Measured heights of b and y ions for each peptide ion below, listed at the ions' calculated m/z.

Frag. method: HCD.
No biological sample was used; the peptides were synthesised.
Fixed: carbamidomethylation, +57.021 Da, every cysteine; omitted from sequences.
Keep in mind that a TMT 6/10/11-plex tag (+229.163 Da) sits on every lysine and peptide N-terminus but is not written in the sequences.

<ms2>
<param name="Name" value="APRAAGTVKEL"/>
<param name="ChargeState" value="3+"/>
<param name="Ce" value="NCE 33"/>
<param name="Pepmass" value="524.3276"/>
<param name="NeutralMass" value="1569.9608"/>
<peaks>
<Peak mz="132.10" intensity="15" assignment="y1"/>
<Peak mz="261.14" intensity="8" assignment="y2"/>
<Peak mz="277.68" intensity="100" assignment="b3++"/>
<Peak mz="301.21" intensity="65" assignment="b1"/>
<Peak mz="313.20" intensity="27" assignment="b4++"/>
<Peak mz="348.72" intensity="23" assignment="b5++"/>
<Peak mz="377.23" intensity="19" assignment="b6++"/>
<Peak mz="409.76" intensity="8" assignment="y5++"/>
<Peak mz="427.76" intensity="27" assignment="b7++"/>
<Peak mz="438.27" intensity="12" assignment="y6++"/>
<Peak mz="477.29" intensity="23" assignment="b8++"/>
<Peak mz="618.40" intensity="96" assignment="y3"/>
<Peak mz="635.89" intensity="58" assignment="y10++"/>
<Peak mz="655.92" intensity="8" assignment="b9++"/>
<Peak mz="717.47" intensity="42" assignment="y4"/>
<Peak mz="818.52" intensity="19" assignment="y5"/>
<Peak mz="875.54" intensity="27" assignment="y6"/>
<Peak mz="946.58" intensity="12" assignment="y7"/>
<Peak mz="953.57" intensity="4" assignment="b8"/>
<Peak mz="1017.61" intensity="19" assignment="y8"/>
</peaks>
</ms2>

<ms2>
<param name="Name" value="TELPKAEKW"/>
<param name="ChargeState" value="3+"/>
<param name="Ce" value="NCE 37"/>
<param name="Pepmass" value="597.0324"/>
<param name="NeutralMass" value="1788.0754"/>
<peaks>
<Peak mz="205.10" intensity="5" assignment="y1"/>
<Peak mz="331.22" intensity="18" assignment="b1"/>
<Peak mz="460.26" intensity="88" assignment="b2"/>
<Peak mz="514.33" intensity="15" assignment="b5++"/>
<Peak mz="549.85" intensity="8" assignment="b6++"/>
<Peak mz="562.36" intensity="30" assignment="y2"/>
<Peak mz="573.34" intensity="59" assignment="b3"/>
<Peak mz="608.88" intensity="100" assignment="y6++"/>
<Peak mz="614.37" intensity="27" assignment="b7++"/>
<Peak mz="665.42" intensity="39" assignment="y7++"/>
<Peak mz="670.40" intensity="4" assignment="b4"/>
<Peak mz="691.40" intensity="18" assignment="y3"/>
<Peak mz="729.94" intensity="29" assignment="y8++"/>
<Peak mz="762.43" intensity="33" assignment="y4"/>
<Peak mz="1119.69" intensity="4" assignment="y5"/>
<Peak mz="1216.75" intensity="26" assignment="y6"/>
</peaks>
</ms2>

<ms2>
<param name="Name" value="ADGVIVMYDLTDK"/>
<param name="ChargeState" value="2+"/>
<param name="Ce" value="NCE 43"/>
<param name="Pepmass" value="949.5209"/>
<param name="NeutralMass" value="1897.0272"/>
<peaks>
<Peak mz="301.21" intensity="26" assignment="b1"/>
<Peak mz="376.28" intensity="98" assignment="y1"/>
<Peak mz="416.23" intensity="84" assignment="b2"/>
<Peak mz="473.26" intensity="78" assignment="b3"/>
<Peak mz="491.30" intensity="16" assignment="y2"/>
<Peak mz="572.32" intensity="100" assignment="b4"/>
<Peak mz="592.35" intensity="15" assignment="y3"/>
<Peak mz="685.41" intensity="60" assignment="b5"/>
<Peak mz="705.43" intensity="18" assignment="y4"/>
<Peak mz="784.48" intensity="30" assignment="b6"/>
<Peak mz="820.46" intensity="6" assignment="y5"/>
<Peak mz="915.52" intensity="9" assignment="b7"/>
<Peak mz="983.52" intensity="4" assignment="y6"/>
<Peak mz="1078.58" intensity="1" assignment="b8"/>
<Peak mz="1114.57" intensity="4" assignment="y7"/>
<Peak mz="1193.61" intensity="7" assignment="b9"/>
<Peak mz="1213.63" intensity="3" assignment="y8"/>
<Peak mz="1326.72" intensity="1" assignment="y9"/>
</peaks>
</ms2>

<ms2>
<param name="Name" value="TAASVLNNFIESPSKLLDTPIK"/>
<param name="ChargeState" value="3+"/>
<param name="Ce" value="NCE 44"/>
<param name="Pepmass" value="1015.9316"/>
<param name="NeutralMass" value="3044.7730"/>
<peaks>
<Peak mz="331.22" intensity="40" assignment="b1"/>
<Peak mz="376.28" intensity="57" assignment="y1"/>
<Peak mz="402.26" intensity="48" assignment="b2"/>
<Peak mz="458.29" intensity="1" assignment="y6++"/>
<Peak mz="473.29" intensity="58" assignment="b3"/>
<Peak mz="489.36" intensity="8" assignment="y2"/>
<Peak mz="560.32" intensity="100" assignment="b4"/>
<Peak mz="586.41" intensity="46" assignment="y3"/>
<Peak mz="659.39" intensity="65" assignment="b5"/>
<Peak mz="687.46" intensity="33" assignment="y4"/>
<Peak mz="772.48" intensity="35" assignment="b6"/>
<Peak mz="785.50" intensity="2" assignment="y10++"/>
<Peak mz="802.49" intensity="7" assignment="y5"/>
<Peak mz="829.02" intensity="2" assignment="y11++"/>
<Peak mz="886.52" intensity="25" assignment="b7"/>
<Peak mz="915.57" intensity="6" assignment="y6"/>
<Peak mz="1000.56" intensity="24" assignment="b8"/>
<Peak mz="1028.66" intensity="4" assignment="y7"/>
<Peak mz="1147.63" intensity="9" assignment="b9"/>
<Peak mz="1260.71" intensity="3" assignment="b10"/>
<Peak mz="1389.76" intensity="2" assignment="b11"/>
<Peak mz="1570.00" intensity="2" assignment="y10"/>
</peaks>
</ms2>